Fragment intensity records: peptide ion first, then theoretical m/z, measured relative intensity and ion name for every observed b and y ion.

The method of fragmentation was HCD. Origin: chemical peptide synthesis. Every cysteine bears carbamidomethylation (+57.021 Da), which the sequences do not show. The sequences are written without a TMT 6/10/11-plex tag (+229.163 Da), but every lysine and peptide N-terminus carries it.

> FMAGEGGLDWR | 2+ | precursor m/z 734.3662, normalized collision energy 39
175.119	150	y1
361.198	999	y2
377.239	160	b1
508.279	110	b2
579.316	70	b3
636.338	50	b4
703.352	50	y6
765.380	70	b5
822.402	30	b6
879.423	70	b7
889.416	20	y8
960.453	30	y9
992.507	20	b8
1091.494	30	y10
1107.534	130	b9

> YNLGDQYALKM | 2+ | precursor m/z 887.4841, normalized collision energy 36
393.234	859	b1
507.276	689	b2
620.400	519	y3
677.382	180	b4
691.437	370	y4
792.409	999	b5
812.959	230	b10²⁺
854.501	200	y5
920.468	300	b6
982.559	270	y6
1083.531	210	b7
1097.586	50	y7
1154.568	350	b8
1267.652	160	b9
1381.735	50	y10

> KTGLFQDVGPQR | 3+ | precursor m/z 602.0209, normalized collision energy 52
175.119	999	y1
294.218	130	b1²⁺
303.178	90	y2
344.742	190	b2²⁺
373.252	659	b3²⁺
400.230	130	y3
429.794	400	b4²⁺
457.252	310	y4
503.328	120	b5²⁺
556.320	719	y5
567.358	50	b6²⁺
587.428	100	b1
624.871	120	b7²⁺
671.347	50	y6
688.476	40	b2
745.497	70	b3
799.406	20	y7
858.581	40	b4
946.474	20	y8
1116.580	20	y10

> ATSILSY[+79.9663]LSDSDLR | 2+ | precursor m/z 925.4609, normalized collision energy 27
175.119	130	y1
288.203	999	y2
301.207	130	b1
402.255	90	b2
403.230	40	y3
489.287	100	b3
490.262	450	y4
602.371	200	b4
605.289	30	y5
692.321	50	y6
715.455	150	b5
802.487	70	b6
805.405	60	y7
1135.467	90	y9
1158.601	80	b8
1248.551	160	y10
1360.660	230	b10
1448.667	50	y12
1549.715	60	y13
1562.719	310	b12
1675.803	30	b13

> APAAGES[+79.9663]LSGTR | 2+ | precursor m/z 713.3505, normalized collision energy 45
175.119	809	y1
276.167	110	y2
301.207	999	b1
333.188	140	y3
398.260	80	b2
420.220	150	y4
469.297	250	b3
533.304	130	y5
540.334	240	b4
597.356	220	b5
726.398	80	b6

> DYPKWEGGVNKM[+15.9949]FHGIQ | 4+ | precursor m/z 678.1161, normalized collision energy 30
147.076	799	y1
345.197	400	b1
454.241	200	y4
481.789	200	b4²⁺
574.829	200	b5²⁺
639.350	599	b6²⁺
654.707	799	b11³⁺
696.372	400	b8²⁺
703.718	799	b12³⁺
745.906	200	b9²⁺
752.741	999	b13³⁺
789.089	400	y16³⁺
798.427	599	b14³⁺
817.435	200	b15³⁺